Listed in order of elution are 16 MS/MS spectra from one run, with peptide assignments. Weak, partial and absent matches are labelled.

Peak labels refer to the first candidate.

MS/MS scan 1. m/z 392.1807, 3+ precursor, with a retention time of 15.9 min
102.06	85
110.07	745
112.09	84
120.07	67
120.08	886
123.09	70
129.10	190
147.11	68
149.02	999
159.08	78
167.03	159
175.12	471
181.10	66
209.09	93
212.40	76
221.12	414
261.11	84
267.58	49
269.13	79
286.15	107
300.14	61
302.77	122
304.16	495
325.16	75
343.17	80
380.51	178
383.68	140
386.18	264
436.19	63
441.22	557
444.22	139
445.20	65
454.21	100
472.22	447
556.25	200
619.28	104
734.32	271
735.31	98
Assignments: 175.12 [y1] | 304.16 [y2] | 441.22 [y3] | 221.12 [y3(2+)] | 556.25 [y4] | 445.20 [y7(2+)] | 286.15 [b2] | 343.17 [b3] | 472.22 [b4] | 619.28 [b5] | 734.32 [b6] | 436.19 [b7(2+)] | 269.13 [b2-NH3] | 325.16 [b3-H2O] | 454.21 [b4-H2O] | 102.06 [a1] | 444.22 [a4] | 386.18 [precursor-H2O(3+)] | 110.07 [H immonium] | 112.09 [R-NH3 immonium] | 120.08 [F immonium]
Top hit: ERGEFN[Deamidated]HER (high, 99%)
Cleavages seen: 7 of 8; Stretches of unproven order: E1-R2

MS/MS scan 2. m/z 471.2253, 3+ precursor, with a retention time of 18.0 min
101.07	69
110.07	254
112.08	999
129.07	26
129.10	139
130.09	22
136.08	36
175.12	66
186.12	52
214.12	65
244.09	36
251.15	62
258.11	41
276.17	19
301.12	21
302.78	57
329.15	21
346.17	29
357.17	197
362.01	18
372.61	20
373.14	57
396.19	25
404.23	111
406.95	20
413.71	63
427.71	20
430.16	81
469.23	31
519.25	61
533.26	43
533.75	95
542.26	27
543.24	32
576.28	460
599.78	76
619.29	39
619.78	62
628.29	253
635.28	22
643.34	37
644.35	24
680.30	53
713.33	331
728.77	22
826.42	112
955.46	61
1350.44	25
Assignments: 175.12 [y1] | 276.17 [y2] | 404.23 [y3] | 519.25 [y4] | 576.28 [y5] | 713.33 [y6] | 357.17 [y6(2+)] | 826.42 [y7] | 413.71 [y7(2+)] | 955.46 [y8] | 542.26 [y9(2+)] | 599.78 [y10(2+)] | 628.29 [y11(2+)] | 214.12 [b2] | 329.15 [b3] | 469.23 [y8-H2O(2+)] | 533.26 [y9-H2O(2+)] | 533.75 [y9-NH3(2+)] | 619.78 [y11-NH3(2+)] | 129.10 [a1] | 186.12 [a2] | 244.09 [int(DQ)] | 251.15 [int(LH)] | 258.11 [int(QE)] | 301.12 [int(GDQ)] | 373.14 [int(DQE)] | 430.16 [int(GDQE)] | 101.07 [Q immonium] | 110.07 [H immonium]
Top hit: K[Formyl]GDQELHGDQTR (low, 60%) / [Formyl]-KGDQELHGDQTR (very low, 30%)

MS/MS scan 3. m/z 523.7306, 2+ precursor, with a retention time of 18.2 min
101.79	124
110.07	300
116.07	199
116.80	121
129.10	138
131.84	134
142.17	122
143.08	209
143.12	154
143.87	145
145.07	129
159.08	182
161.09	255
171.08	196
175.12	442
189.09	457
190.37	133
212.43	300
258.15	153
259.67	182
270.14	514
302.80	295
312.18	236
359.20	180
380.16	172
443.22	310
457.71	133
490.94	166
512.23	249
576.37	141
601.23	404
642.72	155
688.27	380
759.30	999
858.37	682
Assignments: 175.12 [y1] | 312.18 [y2] | 688.27 [y5] | 759.30 [y6] | 380.16 [y6(2+)] | 858.37 [y7] | 189.09 [b2] | 359.20 [b4] | 601.23 [y4-H2O] | 171.08 [b2-H2O] | 270.14 [b3-H2O] | 161.09 [a2] | 110.07 [H immonium]
Top hit: STVAS[Dehydrated]C[Carbamidomethyl]M[Oxidation]HR (fairly high, 85%)
Cleavages seen: 5 of 8; Stretches of unproven order: S1-T2, S5-M7

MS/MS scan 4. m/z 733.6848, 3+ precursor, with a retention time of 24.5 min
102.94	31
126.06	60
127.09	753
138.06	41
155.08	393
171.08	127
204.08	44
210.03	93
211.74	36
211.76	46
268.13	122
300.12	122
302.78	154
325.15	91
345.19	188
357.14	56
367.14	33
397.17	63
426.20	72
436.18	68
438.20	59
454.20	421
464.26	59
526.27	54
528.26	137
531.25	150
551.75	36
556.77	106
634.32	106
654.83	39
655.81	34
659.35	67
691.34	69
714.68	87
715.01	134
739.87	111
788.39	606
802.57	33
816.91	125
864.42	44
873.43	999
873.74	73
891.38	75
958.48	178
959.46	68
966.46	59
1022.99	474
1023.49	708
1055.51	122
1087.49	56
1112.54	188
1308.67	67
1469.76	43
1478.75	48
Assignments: 345.19 [y3] | 531.25 [y5] | 659.35 [y6] | 788.39 [y7] | 958.48 [y9] | 1055.51 [y10] | 528.26 [y10(2+)] | 1112.54 [y11] | 556.77 [y11(2+)] | 1308.67 [y13] | 654.83 [y13(2+)] | 1478.75 [y15] | 739.87 [y15(2+)] | 816.91 [y17(2+)] | 873.43 [y18(2+)] | 966.46 [y20(2+)] | 1022.99 [y21(2+)] | 714.68 [y22(3+)] | 155.08 [b2] | 268.13 [b3] | 325.15 [b4] | 454.20 [b5] | 891.38 [b10] | 1087.49 [b12] | 864.42 [y18-H2O(2+)] | 436.18 [b5-H2O] | 127.09 [a2] | 426.20 [a5] | 171.08 [int(P[Oxidation]G)] | 300.12 [int(P[Oxidation]GE)] | 357.14 [int(GEP[Oxidation]G)] | 397.17 [int(PP[Oxidation]GE)] | 438.20 [int(P[Oxidation]GPP[Oxidation]G)] | 715.01 [y22(3+)+i] | 1023.49 [y21(2+)+i]
Top hit: GPP[Oxidation]GEP[Oxidation]GPP[Oxidation]GPVGPP[Oxidation]GEKGEP[Oxidation]GR (medium, 70%)

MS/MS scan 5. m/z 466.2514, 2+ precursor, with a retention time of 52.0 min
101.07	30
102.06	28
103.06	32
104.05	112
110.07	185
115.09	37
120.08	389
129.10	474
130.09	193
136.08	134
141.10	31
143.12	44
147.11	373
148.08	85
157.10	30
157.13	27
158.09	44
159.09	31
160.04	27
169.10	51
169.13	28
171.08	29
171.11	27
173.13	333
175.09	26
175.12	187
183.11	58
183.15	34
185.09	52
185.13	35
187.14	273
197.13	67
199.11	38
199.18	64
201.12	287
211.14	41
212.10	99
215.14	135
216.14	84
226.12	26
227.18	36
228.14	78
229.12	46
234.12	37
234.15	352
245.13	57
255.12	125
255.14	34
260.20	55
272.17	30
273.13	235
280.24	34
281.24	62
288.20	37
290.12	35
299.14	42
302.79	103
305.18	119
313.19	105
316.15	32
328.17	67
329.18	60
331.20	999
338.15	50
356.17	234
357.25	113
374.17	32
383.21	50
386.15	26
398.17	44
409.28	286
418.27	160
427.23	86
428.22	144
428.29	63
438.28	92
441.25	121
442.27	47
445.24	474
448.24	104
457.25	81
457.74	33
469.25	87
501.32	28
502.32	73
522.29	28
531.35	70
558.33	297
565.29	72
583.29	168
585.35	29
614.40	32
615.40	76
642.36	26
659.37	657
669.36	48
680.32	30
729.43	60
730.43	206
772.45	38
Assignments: 147.11 [y1] | 234.15 [y2] | 331.20 [y3] | 445.24 [y4] | 558.33 [y5] | 659.37 [y6] | 772.45 [y7] | 160.04 [b1] | 273.13 [b2] | 374.17 [b3] | 129.10 [y1-H2O] | 130.09 [y1-NH3] | 216.14 [y2-H2O] | 313.19 [y3-H2O] | 427.23 [y4-H2O] | 428.22 [y4-NH3] | 255.12 [b2-H2O] | 356.17 [b3-H2O] | 469.25 [b4-H2O] | 583.29 [b5-H2O] | 245.13 [a2] | 457.25 [precursor-H2O(2+)] | 457.74 [precursor-NH3(2+)] | 157.10 [int(PS-CO)] | 185.09 [int(PS)] | 187.14 [int(LT-CO)] | 197.13 [int(LT-H2O)] | 212.10 [int(NP)] | 215.14 [int(LT)] | 228.14 [int(IN)] | 299.14 [int(NPS)] | 329.18 [int(TIN)] | 104.05 [M immonium]
Top hit: [Formyl]-MLTINPSK (fairly high, 85%)
Cleavages seen: 7 of 7; Stretches of unproven order: none

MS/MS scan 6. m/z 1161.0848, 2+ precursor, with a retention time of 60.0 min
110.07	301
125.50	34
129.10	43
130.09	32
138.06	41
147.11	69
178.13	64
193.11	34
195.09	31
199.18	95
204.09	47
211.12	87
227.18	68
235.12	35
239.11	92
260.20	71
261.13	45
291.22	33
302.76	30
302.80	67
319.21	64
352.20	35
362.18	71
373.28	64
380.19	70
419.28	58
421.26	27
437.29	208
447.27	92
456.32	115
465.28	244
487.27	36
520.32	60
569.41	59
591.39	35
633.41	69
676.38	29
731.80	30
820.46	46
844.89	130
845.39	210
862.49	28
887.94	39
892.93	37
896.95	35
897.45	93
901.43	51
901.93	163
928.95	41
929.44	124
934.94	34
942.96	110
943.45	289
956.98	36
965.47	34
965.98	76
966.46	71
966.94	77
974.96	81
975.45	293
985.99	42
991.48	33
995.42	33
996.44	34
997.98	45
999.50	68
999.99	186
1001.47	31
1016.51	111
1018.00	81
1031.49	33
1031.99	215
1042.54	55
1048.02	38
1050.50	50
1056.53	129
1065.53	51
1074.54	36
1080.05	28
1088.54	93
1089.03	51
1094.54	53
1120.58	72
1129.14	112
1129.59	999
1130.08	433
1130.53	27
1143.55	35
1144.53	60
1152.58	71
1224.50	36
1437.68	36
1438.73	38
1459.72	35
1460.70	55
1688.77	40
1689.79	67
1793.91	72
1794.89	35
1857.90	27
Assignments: -
Top hit: unidentified

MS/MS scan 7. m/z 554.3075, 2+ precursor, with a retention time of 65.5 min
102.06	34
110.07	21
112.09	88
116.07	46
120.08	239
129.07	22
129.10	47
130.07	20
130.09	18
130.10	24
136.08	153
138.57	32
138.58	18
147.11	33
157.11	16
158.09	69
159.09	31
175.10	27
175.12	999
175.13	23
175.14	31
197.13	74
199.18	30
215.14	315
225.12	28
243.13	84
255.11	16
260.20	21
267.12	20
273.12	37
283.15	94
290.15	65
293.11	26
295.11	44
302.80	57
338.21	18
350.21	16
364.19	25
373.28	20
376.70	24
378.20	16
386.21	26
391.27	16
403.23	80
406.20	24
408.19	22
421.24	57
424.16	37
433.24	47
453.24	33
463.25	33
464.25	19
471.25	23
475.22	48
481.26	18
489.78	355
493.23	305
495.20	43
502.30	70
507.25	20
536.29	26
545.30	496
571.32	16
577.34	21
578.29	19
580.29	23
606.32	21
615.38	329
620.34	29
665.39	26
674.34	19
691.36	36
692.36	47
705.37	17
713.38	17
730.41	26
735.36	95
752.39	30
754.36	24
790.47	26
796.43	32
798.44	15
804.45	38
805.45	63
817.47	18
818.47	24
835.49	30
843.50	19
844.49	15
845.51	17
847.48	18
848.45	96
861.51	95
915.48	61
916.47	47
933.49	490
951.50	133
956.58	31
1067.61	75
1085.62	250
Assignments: 175.12 [y1] | 290.15 [y2] | 403.23 [y3] | 502.30 [y4] | 615.38 [y5] | 730.41 [y6] | 843.50 [y7] | 956.58 [y8] | 378.20 [b3] | 493.23 [b4] | 606.32 [b5] | 818.47 [b7] | 933.49 [b8] | 157.11 [y1-H2O] | 158.09 [y1-NH3] | 273.12 [y2-NH3] | 386.21 [y3-NH3] | 713.38 [y6-NH3] | 475.22 [b4-H2O] | 915.48 [b8-H2O] | 350.21 [a3] | 790.47 [a7] | 545.30 [precursor-H2O(2+)] | 112.09 [R-NH3 immonium]
Top hit: EIIDLVLDR plus a sodium ion in place of a proton (+21.982 Da), site not determined (fairly high, 90%)

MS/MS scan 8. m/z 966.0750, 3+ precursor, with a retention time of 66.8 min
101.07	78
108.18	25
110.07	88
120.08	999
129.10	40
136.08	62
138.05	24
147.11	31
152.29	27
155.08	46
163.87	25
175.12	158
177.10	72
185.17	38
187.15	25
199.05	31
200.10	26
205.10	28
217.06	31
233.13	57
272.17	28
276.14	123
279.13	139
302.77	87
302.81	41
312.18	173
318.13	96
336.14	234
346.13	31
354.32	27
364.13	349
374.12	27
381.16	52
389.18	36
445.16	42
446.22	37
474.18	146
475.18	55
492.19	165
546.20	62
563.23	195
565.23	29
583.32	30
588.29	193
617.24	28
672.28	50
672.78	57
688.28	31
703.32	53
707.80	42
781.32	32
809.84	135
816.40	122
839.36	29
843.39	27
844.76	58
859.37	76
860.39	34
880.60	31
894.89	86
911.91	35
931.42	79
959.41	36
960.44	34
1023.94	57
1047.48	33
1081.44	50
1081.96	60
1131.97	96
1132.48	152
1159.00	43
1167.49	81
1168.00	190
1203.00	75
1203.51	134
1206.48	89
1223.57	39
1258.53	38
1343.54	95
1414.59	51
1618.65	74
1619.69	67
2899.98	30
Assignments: 175.12 [y1] | 312.18 [y2] | 588.29 [y4] | 703.32 [y5] | 816.40 [y6] | 931.42 [y7] | 1206.48 [y9] | 1343.54 [y10] | 672.28 [y10(2+)] | 1414.59 [y11] | 707.80 [y11(2+)] | 781.32 [y12(2+)] | 1618.65 [y13] | 809.84 [y13(2+)] | 859.37 [y14(2+)] | 894.89 [y15(2+)] | 959.41 [y16(2+)] | 1023.94 [y17(2+)] | 1081.44 [y18(2+)] | 1131.97 [y19(2+)] | 1167.49 [y20(2+)] | 1203.00 [y21(2+)] | 217.06 [b2] | 364.13 [b3] | 492.19 [b4] | 563.23 [b5] | 1258.53 [y22-NH3(2+)] | 199.05 [b2-H2O] | 346.13 [b3-H2O] | 474.18 [b4-H2O] | 546.20 [b5-NH3] | 617.24 [b6-NH3] | 336.14 [a3] | 177.10 [int(GF-CO)] | 200.10 [int(QA)] | 205.10 [int(GF)] | 276.14 [int(FQ)] | 374.12 [int(DEE)] | 445.16 [int(DEEA)] | 101.07 [Q immonium] | 110.07 [H immonium] | 120.08 [F immonium] | 672.78 [y10(2+)+i] | 1132.48 [y19(2+)+i] | 1168.00 [y20(2+)+i]
Top hit: [Formyl]-MGFQAATDEEAVGFAHC[Carbamidomethyl]DDLDFEHR (fairly high, 85%)
Cleavages seen: 21 of 24; Stretches of unproven order: M1-G2, C17-D18, F22-E23

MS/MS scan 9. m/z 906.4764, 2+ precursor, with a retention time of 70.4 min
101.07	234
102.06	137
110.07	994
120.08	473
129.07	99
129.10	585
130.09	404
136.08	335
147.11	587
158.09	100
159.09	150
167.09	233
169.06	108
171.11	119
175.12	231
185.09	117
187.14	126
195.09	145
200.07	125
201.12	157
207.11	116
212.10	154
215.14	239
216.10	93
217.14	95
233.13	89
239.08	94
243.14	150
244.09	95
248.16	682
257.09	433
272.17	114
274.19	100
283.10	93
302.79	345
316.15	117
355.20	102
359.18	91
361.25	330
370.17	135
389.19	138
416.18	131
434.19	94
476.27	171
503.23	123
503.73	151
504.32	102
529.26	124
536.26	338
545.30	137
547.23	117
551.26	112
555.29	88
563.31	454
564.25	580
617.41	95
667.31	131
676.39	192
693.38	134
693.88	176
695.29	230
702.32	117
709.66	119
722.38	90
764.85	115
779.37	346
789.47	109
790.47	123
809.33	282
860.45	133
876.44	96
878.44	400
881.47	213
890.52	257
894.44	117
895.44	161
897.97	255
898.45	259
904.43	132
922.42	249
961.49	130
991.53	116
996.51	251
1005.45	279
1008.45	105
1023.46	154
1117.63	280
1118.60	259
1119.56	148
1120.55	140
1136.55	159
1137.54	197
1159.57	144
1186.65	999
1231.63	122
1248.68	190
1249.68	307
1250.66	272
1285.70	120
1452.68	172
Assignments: 147.11 [y1] | 248.16 [y2] | 361.25 [y3] | 476.27 [y4] | 563.31 [y5] | 676.39 [y6] | 789.47 [y7] | 890.52 [y8] | 1117.63 [y10] | 1248.68 [y11] | 693.38 [y12(2+)] | 200.07 [b2] | 257.09 [b3] | 370.17 [b4] | 564.25 [b6] | 695.29 [b7] | 809.33 [b8] | 922.42 [b9] | 1023.46 [b10] | 1136.55 [b11] | 129.10 [y1-H2O] | 130.09 [y1-NH3] | 545.30 [y5-H2O] | 239.08 [b3-H2O] | 547.23 [b6-NH3] | 904.43 [b9-H2O] | 1005.45 [b10-H2O] | 503.23 [b10-H2O(2+)] | 503.73 [b10-NH3(2+)] | 1231.63 [b12-H2O] | 536.26 [a6] | 897.97 [precursor-NH3(2+)] | 167.09 [int(GH-CO)] | 171.11 [int(GL)] | 187.14 [int(IT-CO)] | 195.09 [int(GH)] | 201.12 [int(LS)] | 215.14 [int(IT)] | 316.15 [int(LSD)] | 359.18 [int(MNI)] | 110.07 [H immonium] | 693.88 [y12(2+)+i] | 1137.54 [b11+i]
Top hit: [Formyl]-NGGLGHMNITLLSDITK (low, 45%) / [Formyl]-NGGLGHMNITLLSDLTK (low, 45%)

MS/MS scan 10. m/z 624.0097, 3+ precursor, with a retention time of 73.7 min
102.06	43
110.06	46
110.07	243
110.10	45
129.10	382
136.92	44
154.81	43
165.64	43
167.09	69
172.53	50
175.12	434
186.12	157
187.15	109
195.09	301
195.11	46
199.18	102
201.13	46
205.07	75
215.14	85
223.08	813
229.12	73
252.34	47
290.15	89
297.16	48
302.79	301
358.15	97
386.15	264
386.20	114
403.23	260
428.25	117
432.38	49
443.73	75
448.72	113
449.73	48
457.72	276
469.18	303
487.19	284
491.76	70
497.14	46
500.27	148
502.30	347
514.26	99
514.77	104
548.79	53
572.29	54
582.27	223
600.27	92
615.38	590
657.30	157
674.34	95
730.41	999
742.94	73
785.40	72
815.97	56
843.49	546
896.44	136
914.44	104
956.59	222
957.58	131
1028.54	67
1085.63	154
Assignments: 175.12 [y1] | 290.15 [y2] | 403.23 [y3] | 502.30 [y4] | 615.38 [y5] | 730.41 [y6] | 843.49 [y7] | 956.59 [y8] | 1085.63 [y9] | 742.94 [y13(2+)] | 223.08 [b2] | 386.15 [b3] | 487.19 [b4] | 600.27 [b5] | 657.30 [b6] | 785.40 [b7] | 914.44 [b8] | 457.72 [b8(2+)] | 514.26 [b9(2+)] | 386.20 [y3-NH3] | 815.97 [y14-NH3(2+)] | 205.07 [b2-H2O] | 469.18 [b4-H2O] | 582.27 [b5-H2O] | 896.44 [b8-H2O] | 448.72 [b8-H2O(2+)] | 195.09 [a2] | 358.15 [a3] | 572.29 [a5] | 186.12 [int(GK)] | 187.15 [int(TI-CO)] | 201.13 [int(ID-CO)] | 215.14 [int(TI)] | 229.12 [int(ID)] | 428.25 [int(IGKE)] | 102.06 [E immonium] | 110.07 [H immonium] | 514.77 [b9(2+)+i]
Top hit: [Formyl]-GHYTIGKEIIDLVLDR (fairly high, 90%)
Cleavages seen: 14 of 15; Stretches of unproven order: G1-H2

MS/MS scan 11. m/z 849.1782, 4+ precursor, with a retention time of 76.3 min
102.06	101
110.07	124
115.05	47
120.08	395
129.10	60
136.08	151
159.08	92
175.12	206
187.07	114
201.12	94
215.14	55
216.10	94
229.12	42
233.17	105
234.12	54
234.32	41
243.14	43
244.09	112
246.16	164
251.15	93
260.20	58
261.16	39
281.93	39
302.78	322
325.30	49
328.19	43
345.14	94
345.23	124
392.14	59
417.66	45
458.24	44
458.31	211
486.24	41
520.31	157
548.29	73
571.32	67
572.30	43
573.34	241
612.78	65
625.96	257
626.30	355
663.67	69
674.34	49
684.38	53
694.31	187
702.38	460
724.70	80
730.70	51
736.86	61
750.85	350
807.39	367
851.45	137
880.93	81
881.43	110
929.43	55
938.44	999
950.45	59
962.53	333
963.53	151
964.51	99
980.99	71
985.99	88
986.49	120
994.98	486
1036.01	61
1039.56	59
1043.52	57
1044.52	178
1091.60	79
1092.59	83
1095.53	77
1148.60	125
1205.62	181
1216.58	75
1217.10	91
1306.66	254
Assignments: 175.12 [y1] | 246.16 [y2] | 345.23 [y3] | 458.31 [y4] | 573.34 [y5] | 702.38 [y6] | 962.53 [y8] | 1148.60 [y10] | 1205.62 [y11] | 1306.66 [y12] | 251.15 [b2] | 548.29 [b5] | 612.78 [b11(2+)] | 694.31 [b12(2+)] | 750.85 [b13(2+)] | 807.39 [b14(2+)] | 880.93 [b15(2+)] | 938.44 [b16(2+)] | 625.96 [b16(3+)] | 994.98 [b17(2+)] | 663.67 [b17(3+)] | 1044.52 [b18(2+)] | 1216.58 [b22(2+)] | 929.43 [b16-H2O(2+)] | 115.05 [int(GG)] | 159.08 [int(TG)] | 187.07 [int(EG)] | 201.12 [int(SI)] | 215.14 [int(EL-CO)] | 216.10 [int(TGG)] | 229.12 [int(DL)] | 233.17 [int(IF-CO)] | 243.14 [int(EL)] | 244.09 [int(GGE)] | 261.16 [int(IF)] | 328.19 [int(DLV)] | 345.14 [int(TGGE)] | 392.14 [int(FED)] | 102.06 [E immonium] | 110.07 [H immonium] | 120.08 [F immonium] | 136.08 [Y immonium] | 626.30 [b16(3+)+i] | 881.43 [b15(2+)+i]
Top hit: LHD[Dehydrated]SISEEGHHYLIFDLVTGGELFEDIVAR (very low, 35%) / LHDS[Dehydrated]ISEEGHHYLIFDLVTGGELFEDIVAR (very low, 20%) / LHDSISEE[Dehydrated]GHHYLIFDLVTGGELFEDIVAR (very low, 10%) / LHDSISE[Dehydrated]EGHHYLIFDLVTGGELFEDIVAR (very low, 10%)

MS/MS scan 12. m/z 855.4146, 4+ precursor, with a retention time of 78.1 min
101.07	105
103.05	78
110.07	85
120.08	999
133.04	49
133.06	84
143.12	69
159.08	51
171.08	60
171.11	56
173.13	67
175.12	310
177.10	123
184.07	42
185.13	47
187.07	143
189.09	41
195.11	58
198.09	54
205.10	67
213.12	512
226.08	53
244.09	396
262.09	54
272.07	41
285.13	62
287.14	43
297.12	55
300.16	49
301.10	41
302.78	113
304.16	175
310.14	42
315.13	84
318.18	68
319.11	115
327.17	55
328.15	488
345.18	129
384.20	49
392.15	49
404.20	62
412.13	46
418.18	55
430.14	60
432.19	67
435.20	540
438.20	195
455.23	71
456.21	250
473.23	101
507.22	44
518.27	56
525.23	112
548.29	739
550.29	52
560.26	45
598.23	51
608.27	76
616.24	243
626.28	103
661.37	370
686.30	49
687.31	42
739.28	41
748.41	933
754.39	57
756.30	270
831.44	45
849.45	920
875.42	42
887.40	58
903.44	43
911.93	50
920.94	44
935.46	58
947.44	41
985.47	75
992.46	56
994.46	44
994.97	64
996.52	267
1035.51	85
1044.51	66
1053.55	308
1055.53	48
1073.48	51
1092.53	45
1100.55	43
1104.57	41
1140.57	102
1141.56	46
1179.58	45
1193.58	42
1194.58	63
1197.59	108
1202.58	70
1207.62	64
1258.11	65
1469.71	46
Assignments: 175.12 [y1] | 304.16 [y2] | 435.20 [y3] | 548.29 [y4] | 661.37 [y5] | 748.41 [y6] | 849.45 [y7] | 996.52 [y8] | 1053.55 [y9] | 1140.57 [y10] | 1197.59 [y11] | 1469.71 [y15] | 920.94 [y18(2+)] | 1100.55 [y21(2+)] | 213.12 [b2] | 328.15 [b3] | 456.21 [b4] | 616.24 [b5] | 887.40 [b8] | 287.14 [y2-NH3] | 418.18 [y3-NH3] | 831.44 [y7-H2O] | 518.27 [y9-H2O(2+)] | 1179.58 [y11-H2O] | 911.93 [y18-H2O(2+)] | 985.47 [y19-H2O(2+)] | 1193.58 [y23-H2O(2+)] | 1258.11 [y24-NH3(2+)] | 195.11 [b2-H2O] | 310.14 [b3-H2O] | 438.20 [b4-H2O] | 598.23 [b5-H2O] | 756.30 [b7-H2O] | 994.97 [b18-H2O(2+)] | 185.13 [a2] | 300.16 [a3] | 143.12 [int(GL-CO)] | 159.08 [int(TG)] | 171.08 [int(TS-H2O)] | 171.11 [int(GL)] | 177.10 [int(GF-CO)] | 187.07 [int(AD)] | 189.09 [int(TS)] | 205.10 [int(GF)] | 244.09 [int(DQ)] | 262.09 [int(C[Carbamidomethyl]T)] | 285.13 [int(FH)] | 301.10 [int(C[Carbamidomethyl]TG-H2O)] | 315.13 [int(ADQ)] | 318.18 [int(GFL)] | 319.11 [int(C[Carbamidomethyl]TG)] | 384.20 [int(VFH)] | 432.19 [int(C[Carbamidomethyl]TGL)] | 101.07 [Q immonium] | 110.07 [H immonium] | 120.08 [F immonium] | 133.04 [C(cam) immonium]
Top hit: [Formyl]-LADQC[Carbamidomethyl]TGLQGFLVFHSFGGGTGSGFTSLLMER (fairly high, 90%)
Cleavages seen: 19 of 31; Stretches of unproven order: L1-A2, T6-L8, Q9-F11, L12-F14, H15-F17, G18-T21

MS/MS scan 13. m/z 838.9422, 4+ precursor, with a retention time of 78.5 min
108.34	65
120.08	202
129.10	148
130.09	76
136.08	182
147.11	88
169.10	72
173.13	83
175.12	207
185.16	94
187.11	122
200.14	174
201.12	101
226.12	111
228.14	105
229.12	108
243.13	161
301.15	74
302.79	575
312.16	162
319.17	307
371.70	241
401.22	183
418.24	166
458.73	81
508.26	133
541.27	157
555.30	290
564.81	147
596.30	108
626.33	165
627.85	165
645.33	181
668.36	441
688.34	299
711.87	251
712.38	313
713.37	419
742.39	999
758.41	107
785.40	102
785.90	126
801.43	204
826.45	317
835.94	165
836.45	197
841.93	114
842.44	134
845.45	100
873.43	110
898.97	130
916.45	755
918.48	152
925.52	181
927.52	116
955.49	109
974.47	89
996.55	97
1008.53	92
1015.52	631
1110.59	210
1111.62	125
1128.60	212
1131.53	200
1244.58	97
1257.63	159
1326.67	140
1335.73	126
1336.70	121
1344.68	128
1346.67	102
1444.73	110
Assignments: -
Top hit: unassigned

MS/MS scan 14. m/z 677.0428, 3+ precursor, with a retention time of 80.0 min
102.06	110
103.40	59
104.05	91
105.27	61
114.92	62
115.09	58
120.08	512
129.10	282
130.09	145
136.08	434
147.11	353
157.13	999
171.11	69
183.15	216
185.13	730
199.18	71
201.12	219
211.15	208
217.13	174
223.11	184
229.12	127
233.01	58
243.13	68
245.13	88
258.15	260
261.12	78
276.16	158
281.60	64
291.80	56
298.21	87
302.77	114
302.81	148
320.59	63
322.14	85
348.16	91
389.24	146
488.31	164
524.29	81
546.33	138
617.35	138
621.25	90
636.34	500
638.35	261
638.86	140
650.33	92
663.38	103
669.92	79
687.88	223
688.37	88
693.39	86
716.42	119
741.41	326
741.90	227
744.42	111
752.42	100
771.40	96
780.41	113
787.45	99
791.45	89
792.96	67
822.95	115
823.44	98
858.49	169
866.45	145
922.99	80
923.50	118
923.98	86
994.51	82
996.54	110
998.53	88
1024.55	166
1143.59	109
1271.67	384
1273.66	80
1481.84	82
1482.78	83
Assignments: -
Top hit: unassigned

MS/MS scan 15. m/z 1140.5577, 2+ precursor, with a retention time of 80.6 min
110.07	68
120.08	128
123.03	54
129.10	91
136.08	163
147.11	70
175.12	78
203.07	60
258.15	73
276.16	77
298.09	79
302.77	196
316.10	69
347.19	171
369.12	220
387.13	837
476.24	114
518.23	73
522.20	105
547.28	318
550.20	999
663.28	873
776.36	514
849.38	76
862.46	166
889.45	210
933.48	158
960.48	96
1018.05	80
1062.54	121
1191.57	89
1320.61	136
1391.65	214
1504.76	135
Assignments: 147.11 [y1] | 276.16 [y2] | 347.19 [y3] | 476.24 [y4] | 547.28 [y5] | 862.46 [y8] | 933.48 [y9] | 1062.54 [y10] | 1191.57 [y11] | 1320.61 [y12] | 1391.65 [y13] | 1504.76 [y14] | 316.10 [b3] | 387.13 [b4] | 550.20 [b5] | 663.28 [b6] | 776.36 [b7] | 889.45 [b8] | 960.48 [b9] | 129.10 [y1-H2O] | 258.15 [y2-H2O] | 298.09 [b3-H2O] | 369.12 [b4-H2O] | 522.20 [a5] | 136.08 [Y immonium]
Top hit: C[Pyro-carbamidomethyl]ATAYILLAEEEATTIAEAEK (medium, 70%)

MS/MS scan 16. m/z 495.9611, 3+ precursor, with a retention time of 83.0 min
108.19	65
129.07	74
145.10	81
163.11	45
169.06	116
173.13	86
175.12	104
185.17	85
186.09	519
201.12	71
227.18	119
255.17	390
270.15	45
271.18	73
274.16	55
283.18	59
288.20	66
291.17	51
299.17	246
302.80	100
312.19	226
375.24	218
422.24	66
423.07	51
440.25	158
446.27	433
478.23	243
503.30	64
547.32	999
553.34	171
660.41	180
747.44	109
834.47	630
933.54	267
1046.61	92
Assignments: 175.12 [y1] | 288.20 [y2] | 375.24 [y3] | 446.27 [y4] | 547.32 [y5] | 274.16 [y5(2+)] | 660.41 [y6] | 747.44 [y7] | 834.47 [y8] | 933.54 [y9] | 1046.61 [y10] | 255.17 [b2] | 312.19 [b3] | 440.25 [b4] | 553.34 [b5] | 271.18 [y2-NH3] | 422.24 [b4-H2O] | 227.18 [a2] | 173.13 [int(SI-CO)] | 186.09 [int(GQ)] | 201.12 [int(SI)] | 299.17 [int(IGQ)]
Top hit: [Formyl]-LIGQIVSSITASLR (fairly high, 85%)
Cleavages seen: 12 of 13; Stretches of unproven order: L1-I2

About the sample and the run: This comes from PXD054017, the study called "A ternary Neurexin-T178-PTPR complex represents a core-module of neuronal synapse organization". Species in the dataset: Mus musculus and Rattus norvegicus. Proteolysis: trypsin. The technique used to fragment the peptides was HCD.